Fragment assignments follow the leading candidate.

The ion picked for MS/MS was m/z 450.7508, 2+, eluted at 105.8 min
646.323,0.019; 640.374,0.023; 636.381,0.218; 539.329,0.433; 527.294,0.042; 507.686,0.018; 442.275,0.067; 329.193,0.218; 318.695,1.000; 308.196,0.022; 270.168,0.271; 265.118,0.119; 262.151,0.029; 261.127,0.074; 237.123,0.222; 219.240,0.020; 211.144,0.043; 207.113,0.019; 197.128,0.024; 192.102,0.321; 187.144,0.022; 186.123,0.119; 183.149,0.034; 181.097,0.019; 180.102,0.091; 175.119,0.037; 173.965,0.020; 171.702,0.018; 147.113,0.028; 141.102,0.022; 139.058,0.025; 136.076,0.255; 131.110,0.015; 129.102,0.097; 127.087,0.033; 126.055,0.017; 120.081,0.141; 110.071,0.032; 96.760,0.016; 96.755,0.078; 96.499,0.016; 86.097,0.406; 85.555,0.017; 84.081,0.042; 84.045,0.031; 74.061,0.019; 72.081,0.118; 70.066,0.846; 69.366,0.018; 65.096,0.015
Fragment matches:
| m/z | ion |
|---|---|
| 70.066 | imm(P) |
| 74.061 | imm(T) |
| 86.097 | imm(L/I) |
| 136.076 | imm(Y) |
| 175.119 | y1 |
| 183.149 | PI-CO internal |
| 211.144 | PI internal |
| 237.123 | a2 |
| 265.118 | b2 |
| 270.168 | y5^2 |
| 308.196 | PPI internal |
| 318.695 | y6^2 |
| 329.193 | y3 |
| 442.275 | y4 |
| 539.329 | y5 |
| 636.381 | y6 |
Leading candidate: YTPPIPGR
Probability: 99%
Modified residues: none; Elemental formula: C42H65N11O11; Precursor error: +0.6 ppm; Share of listed intensity explained: 72%; Cleavages seen: 5 of 7; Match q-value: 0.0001; Precursor neutral mass: 899.487 Da; Stretches of unproven order: Y1-T2, P6-G7

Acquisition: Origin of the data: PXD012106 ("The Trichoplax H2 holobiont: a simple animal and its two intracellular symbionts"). Species of origin: Trichoplax sp. H2. The sample: material: whole animals. Enzyme used for proteolysis: trypsin. Mass spectrometer: Q Exactive. Fragmentation method: HCD.